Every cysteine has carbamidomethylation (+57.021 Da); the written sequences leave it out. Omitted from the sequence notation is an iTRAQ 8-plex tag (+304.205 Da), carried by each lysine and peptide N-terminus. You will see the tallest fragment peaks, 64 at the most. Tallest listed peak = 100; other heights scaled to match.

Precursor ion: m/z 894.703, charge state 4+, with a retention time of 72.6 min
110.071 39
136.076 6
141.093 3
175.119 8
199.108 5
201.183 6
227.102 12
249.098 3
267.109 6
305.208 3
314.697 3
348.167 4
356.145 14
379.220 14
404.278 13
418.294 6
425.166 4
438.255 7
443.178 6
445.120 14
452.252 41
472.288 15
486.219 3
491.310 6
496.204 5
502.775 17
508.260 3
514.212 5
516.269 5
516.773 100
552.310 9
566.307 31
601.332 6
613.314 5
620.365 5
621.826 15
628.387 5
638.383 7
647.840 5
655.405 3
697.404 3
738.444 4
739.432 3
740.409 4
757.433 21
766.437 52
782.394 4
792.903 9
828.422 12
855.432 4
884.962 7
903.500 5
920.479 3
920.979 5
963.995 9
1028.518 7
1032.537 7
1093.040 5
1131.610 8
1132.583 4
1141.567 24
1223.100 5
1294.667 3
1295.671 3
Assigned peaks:
y1 +R	175.12
y4 +PLS	472.29
y5 +R	628.39
y5 2+	314.70
y6 +E	757.43
y6 2+	379.22
y10 2+	621.83
y14 2+	792.90
y15 2+ +A	828.42
y16 2+ +I	884.96
y17 2+ +A	920.48
y18 2+ +S	964.00
y19 2+ +E	1028.52
y20 2+ +E	1093.04
y21 2+ +P	1141.57
y22 2+ +Y	1223.10
b1 +V	404.28
b2 +S	491.31
b3 +F	638.38
b4 +Q	766.44
b5 +H	903.50
b5 2+	452.25
b6 +E	1032.54
b6 2+	516.77
b7 +V	1131.61
b7 2+	566.31
b8 +Y	1294.67
b8 2+	647.84
y6-NH3	740.41
y7-NH3	855.43
y10-NH3 2+	613.31
b3-H2O	620.37
b6-NH3 2+	508.26
a4	738.44
PE-CO internal	199.11
PE internal	227.10
HE-H2O internal	249.10
HE internal	267.11
PEE internal	356.15
PEES internal	443.18
LDQE internal	486.22
PEESA internal	514.21
imm H	110.07
imm Y	136.08
intact tag	305.21
y17 2+ 13C	920.98
b8 13C	1295.67
Peptide: VSFQHEVYPEESAIAGGLDQELDERPLSR (firm, 99%)
Modified residues: only the fixed ones
Molecular formula: C149[13C]7H243N42[15N]O53
Monoisotopic mass: 3574.7847 Da
Protein match: Autophagy related 2A (Atg2a, A0A8I6A310)
Protein positions: 1498-1526
Measured neutral mass: 3574.783 Da
Residues the ladder does not order: G16-D19, Q20-D23, P26-S28

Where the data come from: Organism: Rattus rattus. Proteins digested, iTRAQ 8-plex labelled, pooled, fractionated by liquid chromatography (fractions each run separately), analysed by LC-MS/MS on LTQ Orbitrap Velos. Recorded for this sample: material: INS-1E insulinoma cells; strain: INS-1E. The peptides result from digestion with trypsin. Fragmentation by HCD; spectra measured on LTQ Orbitrap Velos.